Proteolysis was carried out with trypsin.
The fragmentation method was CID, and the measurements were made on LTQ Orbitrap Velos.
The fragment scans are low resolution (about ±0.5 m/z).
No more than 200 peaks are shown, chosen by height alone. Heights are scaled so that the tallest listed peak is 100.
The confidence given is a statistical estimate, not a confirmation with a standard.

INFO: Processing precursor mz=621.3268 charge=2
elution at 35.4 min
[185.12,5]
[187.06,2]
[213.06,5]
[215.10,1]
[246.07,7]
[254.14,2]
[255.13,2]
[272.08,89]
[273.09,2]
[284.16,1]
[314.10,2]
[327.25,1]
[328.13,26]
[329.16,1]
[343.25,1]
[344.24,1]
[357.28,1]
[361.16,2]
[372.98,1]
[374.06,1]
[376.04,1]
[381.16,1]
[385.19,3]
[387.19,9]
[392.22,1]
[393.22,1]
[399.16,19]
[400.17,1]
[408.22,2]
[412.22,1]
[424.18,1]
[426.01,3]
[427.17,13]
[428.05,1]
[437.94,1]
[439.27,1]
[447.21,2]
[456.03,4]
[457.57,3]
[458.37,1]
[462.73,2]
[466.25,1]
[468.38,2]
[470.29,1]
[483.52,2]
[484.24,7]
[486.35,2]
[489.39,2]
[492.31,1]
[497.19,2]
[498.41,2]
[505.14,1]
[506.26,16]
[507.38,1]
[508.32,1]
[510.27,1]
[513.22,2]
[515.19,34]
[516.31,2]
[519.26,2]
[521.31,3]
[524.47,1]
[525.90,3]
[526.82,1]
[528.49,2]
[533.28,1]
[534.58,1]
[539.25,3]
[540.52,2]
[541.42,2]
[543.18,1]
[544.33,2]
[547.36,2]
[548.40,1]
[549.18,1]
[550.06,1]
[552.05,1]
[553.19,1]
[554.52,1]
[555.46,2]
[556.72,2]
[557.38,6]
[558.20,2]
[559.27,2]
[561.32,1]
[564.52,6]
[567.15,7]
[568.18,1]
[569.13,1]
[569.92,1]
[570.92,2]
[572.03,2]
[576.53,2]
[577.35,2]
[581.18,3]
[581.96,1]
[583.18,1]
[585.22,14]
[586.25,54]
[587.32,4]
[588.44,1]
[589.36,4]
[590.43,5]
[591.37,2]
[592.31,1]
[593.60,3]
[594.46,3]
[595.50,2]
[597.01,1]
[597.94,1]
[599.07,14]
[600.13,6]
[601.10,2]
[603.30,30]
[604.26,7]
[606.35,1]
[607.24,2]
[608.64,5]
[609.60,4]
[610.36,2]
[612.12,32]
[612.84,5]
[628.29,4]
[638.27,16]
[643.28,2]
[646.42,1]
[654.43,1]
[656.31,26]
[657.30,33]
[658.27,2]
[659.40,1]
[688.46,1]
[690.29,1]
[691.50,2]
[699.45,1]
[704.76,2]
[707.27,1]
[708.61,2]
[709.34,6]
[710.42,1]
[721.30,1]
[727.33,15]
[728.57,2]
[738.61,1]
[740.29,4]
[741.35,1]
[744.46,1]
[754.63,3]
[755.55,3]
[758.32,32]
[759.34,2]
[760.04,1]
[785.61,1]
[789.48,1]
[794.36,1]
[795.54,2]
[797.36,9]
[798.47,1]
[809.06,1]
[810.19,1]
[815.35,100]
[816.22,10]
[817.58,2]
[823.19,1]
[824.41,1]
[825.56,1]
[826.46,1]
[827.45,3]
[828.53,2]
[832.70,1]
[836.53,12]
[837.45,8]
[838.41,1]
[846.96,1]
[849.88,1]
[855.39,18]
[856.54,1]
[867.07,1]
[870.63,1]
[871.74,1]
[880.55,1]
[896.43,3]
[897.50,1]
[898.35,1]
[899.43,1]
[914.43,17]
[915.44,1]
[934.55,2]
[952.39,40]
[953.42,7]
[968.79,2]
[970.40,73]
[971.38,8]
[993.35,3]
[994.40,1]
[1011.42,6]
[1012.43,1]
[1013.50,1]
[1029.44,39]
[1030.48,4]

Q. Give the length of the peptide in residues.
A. 12 amino acid residues.

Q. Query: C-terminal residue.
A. Arginine (R).

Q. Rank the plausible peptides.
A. LVDVGTAAQDPR
Assignment confidence: 99%

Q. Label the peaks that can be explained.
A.
272.08	y2
387.19	y3
515.19	y4
586.25	y5
657.30	y6
758.32	y7
815.35	y8
914.43	y9
1029.44	y10
213.06	b2
328.13	b3
427.17	b4
484.24	b5
585.22	b6
656.31	b7
727.33	b8
855.39	b9
970.40	b10
254.14	y2-18
255.13	y2-17
497.19	y4-18
740.29	y7-18
797.36	y8-18
896.43	y9-18
1011.42	y10-18
506.26	y10-18(2+)
638.27	b7-18
709.34	b8-18
952.39	b10-18
185.12	a2
399.16	a4
628.29	a7
612.12	parent-18(2+)
428.05	b4+i
516.31	y4+i
587.32	y5+i
658.27	y6+i
710.42	b8-18+i
741.35	y7-18+i
759.34	y7+i
798.47	y8-18+i
816.22	y8+i
856.54	b9+i
897.50	y9-18+i
915.44	y9+i
971.38	b10+i
1012.43	y10-18+i
1030.48	y10+i

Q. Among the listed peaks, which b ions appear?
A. b2, b3, b4, b5, b6, b7, b8, b9 and b10.

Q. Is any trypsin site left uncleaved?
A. Missed sites: 0.

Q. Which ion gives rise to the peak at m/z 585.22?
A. m/z 585.22 = b6; the first 6 residues (LVDVGT), charge 1+.

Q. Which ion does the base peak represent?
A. Identity of m/z 815.35: y8 - the last 8 residues (GTAAQDPR), charge 1+.